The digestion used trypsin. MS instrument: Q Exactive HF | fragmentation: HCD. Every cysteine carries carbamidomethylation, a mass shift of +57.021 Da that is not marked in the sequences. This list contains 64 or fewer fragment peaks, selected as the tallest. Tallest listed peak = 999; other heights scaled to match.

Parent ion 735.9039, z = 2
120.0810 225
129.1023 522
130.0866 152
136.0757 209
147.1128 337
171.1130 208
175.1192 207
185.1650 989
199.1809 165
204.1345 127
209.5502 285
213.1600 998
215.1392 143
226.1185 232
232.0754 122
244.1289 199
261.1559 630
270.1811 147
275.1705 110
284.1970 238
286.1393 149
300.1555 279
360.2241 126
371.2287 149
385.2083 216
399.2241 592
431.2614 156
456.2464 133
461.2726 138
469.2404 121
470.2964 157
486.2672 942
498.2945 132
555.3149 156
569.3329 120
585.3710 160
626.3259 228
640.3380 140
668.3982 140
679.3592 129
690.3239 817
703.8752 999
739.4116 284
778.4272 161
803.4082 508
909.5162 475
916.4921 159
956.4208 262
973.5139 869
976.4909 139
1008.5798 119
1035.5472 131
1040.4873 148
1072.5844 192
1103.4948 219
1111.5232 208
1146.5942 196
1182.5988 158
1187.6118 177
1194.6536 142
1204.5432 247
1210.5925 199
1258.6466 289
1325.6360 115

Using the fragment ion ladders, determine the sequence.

The precursor is at m/z 735.9039, its charge is 2+, and its neutral mass is 1469.793 Da.

y series read C-terminus first; origin at water plus a proton (19.018):
y1 147.1128: +128.0950 = K
y2 204.1345: +57.0217 = G
y3 275.1705: +71.0360 = A
y5 486.2672: +211.0967 = possibly N + P
y7 690.3239: +204.0567 = possibly G + M(+15.99)
y8 803.4082: +113.0843 = L/I
y9 916.4921: +113.0839 = L/I
y10 973.5139: +57.0218 = G
y11 1072.5844: +99.0705 = V
y12 1187.6118: +115.0274 = D
y13 1258.6466: +71.0348 = A
From the last y ion to the intact peptide (MH+): 212.15 = possibly L/I + V

b series read N-terminus first; origin at a proton (1.007):
b2 213.1600: +212.1527 = possibly L/I + V
b3 284.1970: +71.0370 = A
b4 399.2241: +115.0271 = D
b5 498.2945: +99.0704 = V
b6 555.3149: +57.0204 = G
b7 668.3982: +113.0833 = L/I

So far the sequence reads [212.1527]ADVGLL[204.0567][211.0967]AGK, with masses in place of the unread parts. Each L may be isoleucine.

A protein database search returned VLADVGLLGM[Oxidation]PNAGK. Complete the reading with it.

VL weighs 212.152, for the gap of 212.1527.
GM[Oxidation] weighs 204.057, for the gap of 204.0567.
PN weighs 211.096, for the gap of 211.0967.
Whole peptide: calculated 1469.791 Da, measured 1469.793.

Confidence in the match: confident, 99%
Fragment assignments: y1-H2O (129.1023); y1-NH3 (130.0866); y1 (147.1128); internal-GL (171.1130); a2 (185.1650); y2 (204.1345); b2 (213.1600); internal-VGL (270.1811); y3 (275.1705); b3 (284.1970); internal-ADV (286.1393); internal-LAD (300.1555); a4 (371.2287); internal-DVGL (385.2083); b4 (399.2241); y5-NH3 (469.2404); a5 (470.2964); y5 (486.2672); b5 (498.2945); b6 (555.3149); y7-CH4SO (626.3259); b7 (668.3982); y7 (690.3239); y8-CH4SO (739.4116); y8 (803.4082); y10-CH4SO (909.5162); y9 (916.4921); y10 (973.5139); y11-CH4SO (1008.5798); y11 (1072.5844); y12 (1187.6118); y13-CH4SO (1194.6536); y13 (1258.6466)
Probably co-isolated: DRFLFVM[Oxidation]DAVNK, charge 2, m/z 735.88; its peaks: y2 (261.1559); y3 (360.2241); y4 (431.2614); b5 (679.3592); b6 (778.4272); b8 (1040.4873); b9 (1111.5232); b10 (1210.5925)